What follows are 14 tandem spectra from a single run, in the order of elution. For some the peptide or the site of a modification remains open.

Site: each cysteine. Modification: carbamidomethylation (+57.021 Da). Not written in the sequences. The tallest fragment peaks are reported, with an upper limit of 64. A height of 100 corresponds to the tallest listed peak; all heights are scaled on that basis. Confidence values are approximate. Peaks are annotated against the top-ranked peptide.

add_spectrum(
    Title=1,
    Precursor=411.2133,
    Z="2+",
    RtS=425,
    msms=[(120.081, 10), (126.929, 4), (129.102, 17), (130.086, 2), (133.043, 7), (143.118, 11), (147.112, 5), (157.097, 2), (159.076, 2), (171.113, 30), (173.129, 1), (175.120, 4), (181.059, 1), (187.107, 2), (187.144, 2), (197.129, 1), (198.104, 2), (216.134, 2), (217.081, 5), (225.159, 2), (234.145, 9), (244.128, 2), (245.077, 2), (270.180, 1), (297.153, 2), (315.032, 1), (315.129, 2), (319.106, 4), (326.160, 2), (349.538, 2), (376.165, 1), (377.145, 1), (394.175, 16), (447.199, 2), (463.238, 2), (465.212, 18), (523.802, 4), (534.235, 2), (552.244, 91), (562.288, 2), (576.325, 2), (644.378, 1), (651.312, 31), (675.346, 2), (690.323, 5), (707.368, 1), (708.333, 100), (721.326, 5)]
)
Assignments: 147.112 (y1); 234.145 (y2); 394.175 (y3); 465.212 (y4); 552.244 (y5); 651.312 (y6); 326.160 (y6++); 708.333 (y7); 171.113 (b2); 270.180 (b3); 129.102 (y1-H2O); 130.086 (y1-NH3); 216.134 (y2-H2O); 376.165 (y3-H2O); 377.145 (y3-NH3); 447.199 (y4-H2O); 534.235 (y5-H2O); 690.323 (y7-H2O); 143.118 (a2); 157.097 (GV internal); 159.076 (SA internal); 187.107 (VS internal); 244.128 (GVS internal); 319.106 (SAC internal); 133.043 (immonium C(cam))
Suggested sequence: LGVSACSK - 0.99
Molecular formula: C33H60N10O12S
Mass error: +0.9 ppm
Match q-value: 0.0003

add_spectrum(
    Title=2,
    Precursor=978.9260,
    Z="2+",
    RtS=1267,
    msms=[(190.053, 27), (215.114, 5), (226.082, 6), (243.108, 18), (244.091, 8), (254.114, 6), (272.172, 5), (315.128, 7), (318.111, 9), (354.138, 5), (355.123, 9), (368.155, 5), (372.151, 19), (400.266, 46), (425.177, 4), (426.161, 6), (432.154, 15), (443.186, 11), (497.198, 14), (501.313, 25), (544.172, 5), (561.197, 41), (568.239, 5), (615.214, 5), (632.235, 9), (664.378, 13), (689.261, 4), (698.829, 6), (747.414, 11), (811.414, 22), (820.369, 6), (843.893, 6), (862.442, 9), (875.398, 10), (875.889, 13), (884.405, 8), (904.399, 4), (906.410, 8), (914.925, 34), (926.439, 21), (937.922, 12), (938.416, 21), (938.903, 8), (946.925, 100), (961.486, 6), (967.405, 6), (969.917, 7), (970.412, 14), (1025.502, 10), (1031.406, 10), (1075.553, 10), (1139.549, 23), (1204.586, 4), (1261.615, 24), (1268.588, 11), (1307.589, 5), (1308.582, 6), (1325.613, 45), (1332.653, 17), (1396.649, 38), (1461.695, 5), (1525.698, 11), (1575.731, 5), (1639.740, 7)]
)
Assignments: 400.266 (y3); 501.313 (y4); 664.378 (y5); 811.414 (y6); 926.439 (y7); 1025.502 (y8); 1139.549 (y9); 1268.588 (y10); 1325.613 (y11); 1396.649 (y12); 698.829 (y12++); 1525.698 (y13); 1639.740 (y14); 820.369 (y14++); 884.405 (y15++); 190.053 (b1); 318.111 (b2); 432.154 (b3); 561.197 (b4); 632.235 (b5); 689.261 (b6); 1031.406 (b9); 747.414 (y6-CH4SO); 862.442 (y7-CH4SO); 1075.553 (y9-CH4SO); 1261.615 (y11-CH4SO); 1307.589 (y11-H2O); 1308.582 (y11-NH3); 1332.653 (y12-CH4SO); 1461.695 (y13-CH4SO); 1575.731 (y14-CH4SO); 875.398 (y15-H2O++); 875.889 (y15-NH3++); 254.114 (b2-CH4SO); 368.155 (b3-CH4SO); 497.198 (b4-CH4SO); 544.172 (b4-NH3); 568.239 (b5-CH4SO); 615.214 (b5-NH3); 967.405 (b9-CH4SO); 946.925 (precursor-CH4SO++); 969.917 (precursor-H2O++); 970.412 (precursor-NH3++); 215.114 (QN-CO internal); 226.082 (NE-H2O internal); 243.108 (QN internal); 244.091 (NE internal); 315.128 (NEA internal); 354.138 (QNE-H2O internal); 372.151 (QNE internal); 443.186 (QNEA internal)
Suggested sequence: [+42.0106]-M[+15.9949]QNEAGENVDM[+15.9949]YTPRK - 0.99
Molecular formula: C79H125N23O31S2
Mass error: +1.1 ppm
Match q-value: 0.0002

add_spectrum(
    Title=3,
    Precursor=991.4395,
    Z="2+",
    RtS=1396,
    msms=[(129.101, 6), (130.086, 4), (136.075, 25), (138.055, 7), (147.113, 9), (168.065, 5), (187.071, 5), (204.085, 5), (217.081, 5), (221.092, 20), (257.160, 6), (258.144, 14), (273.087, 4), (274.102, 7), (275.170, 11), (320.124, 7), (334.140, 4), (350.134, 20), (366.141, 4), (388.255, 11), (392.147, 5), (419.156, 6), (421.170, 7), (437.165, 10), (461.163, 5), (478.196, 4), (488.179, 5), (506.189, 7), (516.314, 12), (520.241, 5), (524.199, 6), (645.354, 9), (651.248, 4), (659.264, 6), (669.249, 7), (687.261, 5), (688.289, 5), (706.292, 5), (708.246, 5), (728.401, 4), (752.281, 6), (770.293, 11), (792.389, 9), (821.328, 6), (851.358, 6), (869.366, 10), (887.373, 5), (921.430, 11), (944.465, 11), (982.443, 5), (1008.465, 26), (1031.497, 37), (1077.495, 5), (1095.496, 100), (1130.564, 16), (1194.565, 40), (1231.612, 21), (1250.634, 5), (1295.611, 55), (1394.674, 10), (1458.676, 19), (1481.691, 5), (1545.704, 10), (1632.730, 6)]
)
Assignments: 147.113 (y1); 275.170 (y2); 388.255 (y3); 516.314 (y4); 645.354 (y5); 792.389 (y6); 921.430 (y7); 1008.465 (y8); 1095.496 (y9); 1194.565 (y10); 1295.611 (y11); 1458.676 (y12); 1545.704 (y13); 1632.730 (y14); 221.092 (b2); 350.134 (b3); 437.165 (b4); 524.199 (b5); 687.261 (b6); 887.373 (b8); 129.101 (y1-H2O); 130.086 (y1-NH3); 257.160 (y2-H2O); 258.144 (y2-NH3); 944.465 (y8-CH4SO); 1031.497 (y9-CH4SO); 1077.495 (y9-H2O); 1130.564 (y10-CH4SO); 1231.612 (y11-CH4SO); 1394.674 (y12-CH4SO); 419.156 (b4-H2O); 506.189 (b5-H2O); 669.249 (b6-H2O); 770.293 (b7-H2O); 869.366 (b8-H2O); 659.264 (a6); 187.071 (GE internal); 217.081 (ES internal); 274.102 (GES internal); 136.075 (immonium Y)
Suggested sequence: YGESSYTVSSEM[+15.9949]EQIQK - 0.99
Molecular formula: C83H128N20O34S
Mass error: +1.1 ppm
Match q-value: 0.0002

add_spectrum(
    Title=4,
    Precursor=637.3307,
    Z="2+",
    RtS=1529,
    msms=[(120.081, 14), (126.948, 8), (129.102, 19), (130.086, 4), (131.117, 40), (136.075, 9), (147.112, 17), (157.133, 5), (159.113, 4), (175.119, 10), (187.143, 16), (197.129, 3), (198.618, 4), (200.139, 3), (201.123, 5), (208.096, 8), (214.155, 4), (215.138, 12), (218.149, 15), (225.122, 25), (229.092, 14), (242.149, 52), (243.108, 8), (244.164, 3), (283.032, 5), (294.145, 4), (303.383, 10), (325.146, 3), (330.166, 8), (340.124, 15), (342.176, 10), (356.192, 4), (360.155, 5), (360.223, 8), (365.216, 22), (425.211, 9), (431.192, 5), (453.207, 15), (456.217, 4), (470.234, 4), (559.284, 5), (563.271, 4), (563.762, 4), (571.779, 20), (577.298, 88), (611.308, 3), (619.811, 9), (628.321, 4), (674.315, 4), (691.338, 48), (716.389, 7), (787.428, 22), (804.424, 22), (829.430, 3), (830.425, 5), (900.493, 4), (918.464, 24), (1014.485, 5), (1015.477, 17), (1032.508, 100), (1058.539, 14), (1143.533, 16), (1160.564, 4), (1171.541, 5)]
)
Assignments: 147.112 (y1); 218.149 (y2); 365.216 (y3); 577.298 (y5); 691.338 (y6); 804.424 (y7); 918.464 (y8); 1032.508 (y9); 1160.564 (y10); 242.149 (b2); 356.192 (b3); 470.234 (b4); 129.102 (y1-H2O); 130.086 (y1-NH3); 200.139 (y2-H2O); 201.123 (y2-NH3); 559.284 (y5-H2O); 674.315 (y6-NH3); 1015.477 (y9-NH3); 1143.533 (y10-NH3); 571.779 (y10-H2O++); 225.122 (b2-NH3); 453.207 (b4-NH3); 214.155 (a2); 628.321 (precursor-H2O++); 229.092 (NN internal); 243.108 (QN internal); 342.176 (NNL internal); 360.155 (PDF internal); 431.192 (PDFA internal); 456.217 (NNLN internal); 120.081 (immonium F)
Suggested sequence: IQNNLNPDFAK - 0.99
Molecular formula: C56H88N16O18
Mass error: +0.5 ppm
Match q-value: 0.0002

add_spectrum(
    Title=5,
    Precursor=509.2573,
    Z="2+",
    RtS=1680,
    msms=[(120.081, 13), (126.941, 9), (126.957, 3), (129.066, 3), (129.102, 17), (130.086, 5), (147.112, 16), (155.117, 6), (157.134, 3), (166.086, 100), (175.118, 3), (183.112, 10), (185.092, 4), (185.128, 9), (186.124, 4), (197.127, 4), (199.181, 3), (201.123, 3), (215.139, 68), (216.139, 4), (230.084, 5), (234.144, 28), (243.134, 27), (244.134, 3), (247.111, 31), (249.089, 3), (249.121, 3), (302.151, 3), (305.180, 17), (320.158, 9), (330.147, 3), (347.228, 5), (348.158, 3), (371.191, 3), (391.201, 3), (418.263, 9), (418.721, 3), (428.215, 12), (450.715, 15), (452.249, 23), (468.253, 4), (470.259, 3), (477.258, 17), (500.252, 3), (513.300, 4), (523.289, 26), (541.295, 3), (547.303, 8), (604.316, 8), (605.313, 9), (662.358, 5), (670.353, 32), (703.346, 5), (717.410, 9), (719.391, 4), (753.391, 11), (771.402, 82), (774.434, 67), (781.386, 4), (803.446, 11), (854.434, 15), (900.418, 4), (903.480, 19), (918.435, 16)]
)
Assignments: 147.112 (y1); 234.144 (y2); 305.180 (y3); 452.249 (y4); 523.289 (y5); 670.353 (y6); 771.402 (y7); 918.435 (y8); 247.111 (b2); 348.158 (b3); 129.102 (y1-H2O); 130.086 (y1-NH3); 753.391 (y7-H2O); 854.434 (y8-CH4SO); 900.418 (y8-H2O); 450.715 (y8-H2O++); 183.112 (b2-CH4SO); 330.147 (b3-H2O); 477.258 (precursor-CH4SO++); 500.252 (precursor-H2O++); 302.151 (TFA-H2O internal); 320.158 (TFA internal); 120.081 (immonium F)
Suggested sequence: VM[+15.9949]TFAFASK - 0.99
Molecular formula: C47H72N10O13S
Mass error: -0.1 ppm
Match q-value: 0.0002

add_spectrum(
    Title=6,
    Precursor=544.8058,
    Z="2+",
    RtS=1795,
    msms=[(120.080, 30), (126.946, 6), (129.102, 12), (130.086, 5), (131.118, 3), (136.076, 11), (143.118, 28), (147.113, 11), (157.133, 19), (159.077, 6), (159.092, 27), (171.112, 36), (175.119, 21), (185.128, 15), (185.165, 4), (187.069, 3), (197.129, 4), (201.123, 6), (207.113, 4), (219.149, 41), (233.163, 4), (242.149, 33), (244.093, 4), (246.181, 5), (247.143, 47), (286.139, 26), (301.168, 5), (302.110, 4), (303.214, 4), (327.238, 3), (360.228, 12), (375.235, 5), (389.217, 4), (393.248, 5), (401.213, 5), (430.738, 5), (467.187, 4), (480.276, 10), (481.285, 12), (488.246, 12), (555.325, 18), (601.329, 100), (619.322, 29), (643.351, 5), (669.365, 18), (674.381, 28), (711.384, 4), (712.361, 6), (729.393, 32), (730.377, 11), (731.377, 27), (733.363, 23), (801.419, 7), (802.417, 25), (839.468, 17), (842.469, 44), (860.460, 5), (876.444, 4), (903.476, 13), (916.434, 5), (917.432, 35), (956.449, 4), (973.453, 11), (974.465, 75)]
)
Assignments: 175.119 (y1); 375.235 (y3); 601.329 (y5); 301.168 (y5++); 729.393 (y6); 842.469 (y7); 247.143 (b2); 360.228 (b3); 711.384 (y6-H2O); 712.361 (y6-NH3); 219.149 (a2); 389.217 (FIQ internal); 120.080 (immonium F)
Suggested sequence: VFIQPETVR - 0.75; else VFLQPETVR - 0.15
Mass alone cannot separate the I and L versions.

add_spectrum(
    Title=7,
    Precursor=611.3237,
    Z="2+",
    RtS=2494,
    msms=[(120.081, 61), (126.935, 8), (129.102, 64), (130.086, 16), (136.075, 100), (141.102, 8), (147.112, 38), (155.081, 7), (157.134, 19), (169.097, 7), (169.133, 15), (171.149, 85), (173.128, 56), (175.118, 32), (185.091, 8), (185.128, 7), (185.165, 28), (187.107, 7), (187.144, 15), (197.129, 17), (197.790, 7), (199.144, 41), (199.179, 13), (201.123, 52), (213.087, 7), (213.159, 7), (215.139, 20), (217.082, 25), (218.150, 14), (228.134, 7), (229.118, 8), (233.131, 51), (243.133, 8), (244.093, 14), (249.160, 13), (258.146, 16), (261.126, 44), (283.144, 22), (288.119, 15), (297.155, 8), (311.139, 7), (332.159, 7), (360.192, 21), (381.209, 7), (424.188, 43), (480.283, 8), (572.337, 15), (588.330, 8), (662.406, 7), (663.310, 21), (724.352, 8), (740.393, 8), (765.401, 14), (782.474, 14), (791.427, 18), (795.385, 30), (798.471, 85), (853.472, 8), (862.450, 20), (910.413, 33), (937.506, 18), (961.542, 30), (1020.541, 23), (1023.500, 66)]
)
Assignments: 147.112 (y1); 381.209 (y3); 480.283 (y4); 724.352 (y6); 795.385 (y7); 910.413 (y8); 1023.500 (y9); 199.144 (b2); 129.102 (y1-H2O); 130.086 (y1-NH3); 171.149 (a2); 120.081 (immonium F)
Suggested sequence: VVLDAEDVSFK - 0.99
Molecular formula: C55H88N12O19
Mass error: +3.3 ppm
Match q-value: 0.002

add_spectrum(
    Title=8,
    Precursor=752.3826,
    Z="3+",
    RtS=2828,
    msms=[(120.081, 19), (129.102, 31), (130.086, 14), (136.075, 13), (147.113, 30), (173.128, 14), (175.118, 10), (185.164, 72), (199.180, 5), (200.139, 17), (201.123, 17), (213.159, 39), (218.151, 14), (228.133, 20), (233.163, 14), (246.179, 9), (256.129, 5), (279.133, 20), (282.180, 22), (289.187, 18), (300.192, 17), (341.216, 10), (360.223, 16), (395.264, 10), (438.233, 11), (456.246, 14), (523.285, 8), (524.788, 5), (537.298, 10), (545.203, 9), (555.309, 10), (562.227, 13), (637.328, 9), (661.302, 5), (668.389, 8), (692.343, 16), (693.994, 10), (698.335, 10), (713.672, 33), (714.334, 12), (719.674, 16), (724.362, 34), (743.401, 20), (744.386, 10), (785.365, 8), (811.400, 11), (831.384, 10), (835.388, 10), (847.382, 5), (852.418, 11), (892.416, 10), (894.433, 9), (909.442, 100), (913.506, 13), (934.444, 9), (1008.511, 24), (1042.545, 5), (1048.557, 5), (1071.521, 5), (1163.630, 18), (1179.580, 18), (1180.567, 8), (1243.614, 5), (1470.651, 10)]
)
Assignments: 147.113 (y1); 218.151 (y2); 289.187 (y3); 360.223 (y4); 523.285 (y5); 637.328 (y6); 724.362 (y7); 852.418 (y8); 909.442 (y9); 1008.511 (y10); 1179.580 (y12); 1470.651 (y15); 785.365 (y16++); 213.159 (b2); 300.192 (b3); 129.102 (y1-H2O); 130.086 (y1-NH3); 200.139 (y2-H2O); 201.123 (y2-NH3); 835.388 (y8-NH3); 892.416 (y9-NH3); 282.180 (b3-H2O); 395.264 (b4-H2O); 668.389 (b7-H2O); 185.164 (a2); 136.075 (immonium Y)
Suggested sequence: VISISSVVGSM[+15.9949]GNVGQSNYAAAK - 0.99
Molecular formula: C95H159N27O34S
Mass error: -0.2 ppm
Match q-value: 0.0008

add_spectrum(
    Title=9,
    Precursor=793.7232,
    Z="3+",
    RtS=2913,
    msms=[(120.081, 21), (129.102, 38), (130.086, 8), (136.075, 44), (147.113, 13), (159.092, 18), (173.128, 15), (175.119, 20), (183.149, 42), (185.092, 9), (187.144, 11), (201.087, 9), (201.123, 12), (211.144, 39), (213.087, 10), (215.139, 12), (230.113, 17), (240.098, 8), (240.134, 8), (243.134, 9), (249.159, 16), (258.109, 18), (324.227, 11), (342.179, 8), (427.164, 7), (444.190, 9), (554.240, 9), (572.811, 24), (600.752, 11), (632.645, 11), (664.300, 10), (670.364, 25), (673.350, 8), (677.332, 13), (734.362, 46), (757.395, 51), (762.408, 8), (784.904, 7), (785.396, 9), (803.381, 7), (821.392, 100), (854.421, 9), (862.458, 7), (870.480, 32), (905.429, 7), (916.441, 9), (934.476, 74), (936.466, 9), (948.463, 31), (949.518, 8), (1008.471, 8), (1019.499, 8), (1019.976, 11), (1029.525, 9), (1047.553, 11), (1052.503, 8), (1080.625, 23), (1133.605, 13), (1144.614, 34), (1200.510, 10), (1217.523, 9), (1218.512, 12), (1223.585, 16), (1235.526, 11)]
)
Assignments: 175.119 (y1); 734.362 (y7); 821.392 (y8); 934.476 (y9); 1047.553 (y10); 1144.614 (y11); 572.811 (y11++); 258.109 (b2); 444.190 (b3); 1235.526 (b10); 670.364 (y7-CH4SO); 757.395 (y8-CH4SO); 803.381 (y8-H2O); 870.480 (y9-CH4SO); 240.098 (b2-H2O); 427.164 (b3-NH3); 554.240 (b4-H2O); 1217.523 (b10-H2O); 1218.512 (b10-NH3); 230.113 (a2); 324.227 (PII internal); 159.092 (immonium W)
Suggested sequence: QEWQGM[+15.9949]KETTPIISGGM[+15.9949]NALR - 0.90
Molecular formula: C100H163N29O34S2
Mass error: +5.0 ppm
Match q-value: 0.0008

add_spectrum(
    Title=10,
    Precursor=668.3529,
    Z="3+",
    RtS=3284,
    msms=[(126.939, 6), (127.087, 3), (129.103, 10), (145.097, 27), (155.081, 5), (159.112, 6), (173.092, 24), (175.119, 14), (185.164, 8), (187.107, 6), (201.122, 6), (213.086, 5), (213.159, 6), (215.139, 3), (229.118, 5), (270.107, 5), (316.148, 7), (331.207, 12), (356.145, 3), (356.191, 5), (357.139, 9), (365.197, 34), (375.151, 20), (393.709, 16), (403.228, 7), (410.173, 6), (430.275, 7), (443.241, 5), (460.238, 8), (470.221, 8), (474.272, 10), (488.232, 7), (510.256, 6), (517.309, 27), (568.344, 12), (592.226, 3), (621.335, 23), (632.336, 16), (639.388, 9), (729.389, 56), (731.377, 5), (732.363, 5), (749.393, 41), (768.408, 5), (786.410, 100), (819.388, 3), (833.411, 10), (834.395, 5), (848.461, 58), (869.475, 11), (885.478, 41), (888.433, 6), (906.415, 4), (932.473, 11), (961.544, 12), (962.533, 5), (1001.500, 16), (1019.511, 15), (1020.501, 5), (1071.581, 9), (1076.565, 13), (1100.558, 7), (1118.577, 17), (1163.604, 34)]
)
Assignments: 175.119 (y1); 331.207 (y3); 430.275 (y4); 517.309 (y5); 632.336 (y6); 729.389 (y7); 365.197 (y7++); 786.410 (y8); 393.709 (y8++); 885.478 (y9); 443.241 (y9++); 1071.581 (y11); 229.118 (b2); 592.226 (b5); 833.411 (b7); 932.473 (b8); 1019.511 (b9); 510.256 (b9++); 1118.577 (b10); 356.191 (y7-H2O++); 768.408 (y8-H2O); 1001.500 (b9-H2O); 1100.558 (b10-H2O); 201.122 (a2); 127.087 (GP-CO internal); 155.081 (GP internal); 159.112 (VS-CO internal); 185.164 (LV-CO internal); 187.107 (VS internal); 213.086 (PD internal); 213.159 (LV internal); 270.107 (GPD internal); 357.139 (GPDS internal)
Suggested sequence: IDM[+15.9949]TDKLVSVVGPDSVVGR - 0.99
Molecular formula: C85H147N23O30S
Mass error: -1.8 ppm
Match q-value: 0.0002

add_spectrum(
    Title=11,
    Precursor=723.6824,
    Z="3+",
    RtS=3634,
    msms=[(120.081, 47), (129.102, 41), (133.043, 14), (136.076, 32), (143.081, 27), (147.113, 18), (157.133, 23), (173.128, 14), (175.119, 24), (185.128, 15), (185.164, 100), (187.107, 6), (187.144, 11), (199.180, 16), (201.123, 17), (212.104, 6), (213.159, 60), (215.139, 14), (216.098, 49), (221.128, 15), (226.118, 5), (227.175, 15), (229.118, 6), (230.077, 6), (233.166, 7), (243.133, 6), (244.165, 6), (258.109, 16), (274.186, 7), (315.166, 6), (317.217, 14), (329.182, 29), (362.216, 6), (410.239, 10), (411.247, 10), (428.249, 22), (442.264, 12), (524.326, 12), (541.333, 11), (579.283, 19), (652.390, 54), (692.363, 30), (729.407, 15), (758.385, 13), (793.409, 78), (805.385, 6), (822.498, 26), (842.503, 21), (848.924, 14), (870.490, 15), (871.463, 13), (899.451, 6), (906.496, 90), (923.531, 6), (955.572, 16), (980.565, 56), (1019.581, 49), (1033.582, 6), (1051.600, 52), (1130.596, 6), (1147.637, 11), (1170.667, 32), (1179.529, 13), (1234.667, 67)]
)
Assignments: 175.119 (y1); 274.186 (y2); 411.247 (y3); 524.326 (y4); 652.390 (y6); 362.216 (y7++); 822.498 (y8); 923.531 (y9); 980.565 (y10); 1051.600 (y11); 848.924 (y17++); 899.451 (y18++); 143.081 (b2); 258.109 (b3); 1033.582 (y11-H2O); 329.182 (AGTV internal); 133.043 (immonium C(cam))
Suggested sequence: AADNTDDAACIAGTVAGALHVR - 0.99
Molecular formula: C88H145N29O33S
Mass error: -1.2 ppm
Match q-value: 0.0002

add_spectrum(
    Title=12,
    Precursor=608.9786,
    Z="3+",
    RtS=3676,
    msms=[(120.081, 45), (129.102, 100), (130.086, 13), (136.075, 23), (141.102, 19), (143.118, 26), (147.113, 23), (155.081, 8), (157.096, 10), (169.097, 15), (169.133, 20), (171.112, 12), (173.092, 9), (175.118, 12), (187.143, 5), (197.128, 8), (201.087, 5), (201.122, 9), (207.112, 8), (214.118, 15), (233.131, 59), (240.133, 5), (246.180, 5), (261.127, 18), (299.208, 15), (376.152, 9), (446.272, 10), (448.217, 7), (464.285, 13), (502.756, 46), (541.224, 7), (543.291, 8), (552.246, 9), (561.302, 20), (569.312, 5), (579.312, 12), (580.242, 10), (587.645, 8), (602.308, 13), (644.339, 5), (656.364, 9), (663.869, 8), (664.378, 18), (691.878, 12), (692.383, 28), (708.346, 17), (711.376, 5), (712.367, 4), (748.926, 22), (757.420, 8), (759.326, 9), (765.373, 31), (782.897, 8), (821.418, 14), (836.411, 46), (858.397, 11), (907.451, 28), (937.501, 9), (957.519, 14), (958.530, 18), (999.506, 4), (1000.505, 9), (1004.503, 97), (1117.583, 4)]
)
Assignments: 147.113 (y1); 246.180 (y2); 464.285 (y4); 579.312 (y5); 765.373 (y7); 836.411 (y8); 907.451 (y9); 1004.503 (y10); 502.756 (y10++); 782.897 (y15++); 261.127 (b2); 376.152 (b3); 580.242 (b5); 708.346 (b6); 821.418 (b7); 1117.583 (b11); 129.102 (y1-H2O); 130.086 (y1-NH3); 299.208 (y3-H2O); 446.272 (y4-H2O); 561.302 (y5-H2O); 197.128 (b2-CH4SO); 644.339 (b6-CH4SO); 757.420 (b7-CH4SO); 233.131 (a2); 552.246 (a5); 587.645 (precursor-CH4SO+++); 141.102 (PA-CO internal); 143.118 (AV-CO internal); 169.097 (PA internal); 171.112 (AV internal); 240.133 (PAA internal); 448.217 (DGFK internal); 541.224 (PAAGED internal); 120.081 (immonium F)
Suggested sequence: M[+15.9949]LDGFKIPAAGEDFAVK - 0.99
Molecular formula: C83H129N19O25S
Mass error: +0.7 ppm
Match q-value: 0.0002

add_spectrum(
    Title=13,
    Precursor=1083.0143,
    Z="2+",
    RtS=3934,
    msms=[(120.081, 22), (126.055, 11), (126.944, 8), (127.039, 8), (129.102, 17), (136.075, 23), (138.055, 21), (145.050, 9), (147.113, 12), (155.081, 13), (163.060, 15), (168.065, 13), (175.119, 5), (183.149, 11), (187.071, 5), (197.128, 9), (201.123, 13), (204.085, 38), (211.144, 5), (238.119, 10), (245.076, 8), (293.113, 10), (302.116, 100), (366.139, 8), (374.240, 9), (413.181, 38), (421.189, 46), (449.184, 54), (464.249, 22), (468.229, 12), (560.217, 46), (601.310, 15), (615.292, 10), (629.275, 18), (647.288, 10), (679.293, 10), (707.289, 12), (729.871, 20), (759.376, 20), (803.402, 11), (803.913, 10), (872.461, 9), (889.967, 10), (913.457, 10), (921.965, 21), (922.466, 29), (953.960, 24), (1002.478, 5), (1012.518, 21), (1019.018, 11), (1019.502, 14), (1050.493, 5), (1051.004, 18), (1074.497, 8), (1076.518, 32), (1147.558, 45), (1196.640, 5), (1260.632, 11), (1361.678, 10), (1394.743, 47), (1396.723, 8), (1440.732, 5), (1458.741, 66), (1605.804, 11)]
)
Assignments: 147.113 (y1); 464.249 (y4); 601.310 (y5); 759.376 (y7); 872.461 (y8); 1019.502 (y9); 1076.518 (y10); 1147.558 (y11); 1260.632 (y12); 1361.678 (y13); 1458.741 (y14); 729.871 (y14++); 1605.804 (y15); 803.402 (y15++); 953.960 (y18++); 413.181 (b4); 560.217 (b5); 707.289 (b6); 129.102 (y1-H2O); 1002.478 (y9-NH3); 1012.518 (y10-CH4SO); 1196.640 (y12-CH4SO); 1394.743 (y14-CH4SO); 1440.732 (y14-H2O); 921.965 (y18-CH4SO++); 679.293 (a6); 1074.497 (precursor-NH3++); 155.081 (PG internal); 302.116 (PGM[+15.9949] internal); 449.184 (FPGM[+15.9949] internal); 647.288 (PGM[+15.9949]FPT internal); 120.081 (immonium F); 136.075 (immonium Y); 922.466 (y18-CH4SO++ M+1)
Suggested sequence: [-17.0265]-QFPGM[+15.9949]FPTIAGM[+15.9949]IGTHGPYK - 0.99
Molecular formula: C100H145N23O27S2
Mass error: +0.9 ppm
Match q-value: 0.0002

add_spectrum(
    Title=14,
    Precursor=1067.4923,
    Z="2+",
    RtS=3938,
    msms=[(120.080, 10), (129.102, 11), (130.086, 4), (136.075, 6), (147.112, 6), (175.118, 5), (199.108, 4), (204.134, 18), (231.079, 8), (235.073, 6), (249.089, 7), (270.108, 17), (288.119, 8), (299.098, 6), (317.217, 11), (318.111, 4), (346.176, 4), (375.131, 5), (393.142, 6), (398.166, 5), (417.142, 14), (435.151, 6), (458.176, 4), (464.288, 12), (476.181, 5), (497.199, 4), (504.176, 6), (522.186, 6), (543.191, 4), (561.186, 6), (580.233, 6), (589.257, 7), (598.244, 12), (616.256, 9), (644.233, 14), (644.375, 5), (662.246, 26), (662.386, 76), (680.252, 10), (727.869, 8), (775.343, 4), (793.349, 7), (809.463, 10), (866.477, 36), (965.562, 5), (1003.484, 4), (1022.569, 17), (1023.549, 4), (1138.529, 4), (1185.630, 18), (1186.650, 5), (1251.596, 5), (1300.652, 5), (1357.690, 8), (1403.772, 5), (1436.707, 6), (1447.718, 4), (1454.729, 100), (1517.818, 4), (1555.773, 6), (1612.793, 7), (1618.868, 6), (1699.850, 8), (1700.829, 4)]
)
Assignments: 147.112 (y1); 204.134 (y2); 317.217 (y3); 464.288 (y4); 662.386 (y6); 809.463 (y7); 866.477 (y8); 965.562 (y9); 1022.569 (y10); 1185.630 (y11); 1300.652 (y12); 1357.690 (y13); 1454.729 (y14); 727.869 (y14++); 1555.773 (y15); 1612.793 (y16); 1699.850 (y17); 288.119 (b3); 435.151 (b4); 522.186 (b5); 680.252 (b7); 129.102 (y1-H2O); 130.086 (y1-NH3); 644.375 (y6-H2O); 1436.707 (y14-H2O); 270.108 (b3-H2O); 417.142 (b4-H2O); 504.176 (b5-H2O); 561.186 (b6-H2O); 616.256 (b7-CH4SO); 662.246 (b7-H2O); 199.108 (TP internal); 231.079 (TM[+15.9949]-H2O internal); 235.073 (M[+15.9949]S internal); 249.089 (TM[+15.9949] internal); 346.176 (FPT internal); 393.142 (TM[+15.9949]SG internal); 589.257 (PGDYGV internal); 120.080 (immonium F); 136.075 (immonium Y)
Suggested sequence: DATM[+15.9949]SGTPGDYGVGFPTFLGK - 0.99
Molecular formula: C95H140N22O32S
Mass error: -1.1 ppm
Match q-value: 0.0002

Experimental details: Digestion was done with trypsin. Fragmented using HCD.